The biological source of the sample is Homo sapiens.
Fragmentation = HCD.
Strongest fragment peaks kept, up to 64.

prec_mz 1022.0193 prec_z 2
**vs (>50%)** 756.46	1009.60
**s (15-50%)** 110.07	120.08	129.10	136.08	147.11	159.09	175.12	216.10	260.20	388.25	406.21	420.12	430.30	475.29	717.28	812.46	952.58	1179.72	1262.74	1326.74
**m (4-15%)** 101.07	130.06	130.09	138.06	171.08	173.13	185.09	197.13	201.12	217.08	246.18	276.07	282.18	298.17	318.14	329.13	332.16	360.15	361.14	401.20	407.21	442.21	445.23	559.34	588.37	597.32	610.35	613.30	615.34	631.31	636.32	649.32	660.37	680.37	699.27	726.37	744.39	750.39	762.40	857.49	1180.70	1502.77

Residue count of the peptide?
Residues: 21.

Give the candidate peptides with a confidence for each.
1. SGC(cam)DPSIM(ox)GIGPVPAISGALK | almost certain

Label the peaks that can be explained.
[(756.46, "y8"), (1009.60, "y11"), (1179.72, "y13"), (129.10, "y1-H2O"), (147.11, "y1"), (952.58, "y10"), (260.20, "y2"), (475.29, "y5"), (1326.74, "y14"), (1262.74, "y14-CH4SO"), (717.28, "b7"), (216.10, "internal SGA"), (420.12, "b4"), (812.46, "y17(2+)"), (388.25, "y4"), (130.09, "y1-NH3"), (173.13, "internal SI-CO"), (185.09, "internal PS"), (197.13, "internal PV"), (699.27, "b7-H2O"), (282.18, "internal PAI"), (201.12, "internal SI"), (588.37, "y6"), (276.07, "internal C(cam)D"), (298.17, "internal PSI")]

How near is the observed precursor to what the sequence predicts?
m/z calculated: 1022.0161. Resulting error: +3.1 ppm.

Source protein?
3-ketoacyl-CoA thiolase, mitochondrial (ACAA2, P42765), residues 285 to 305.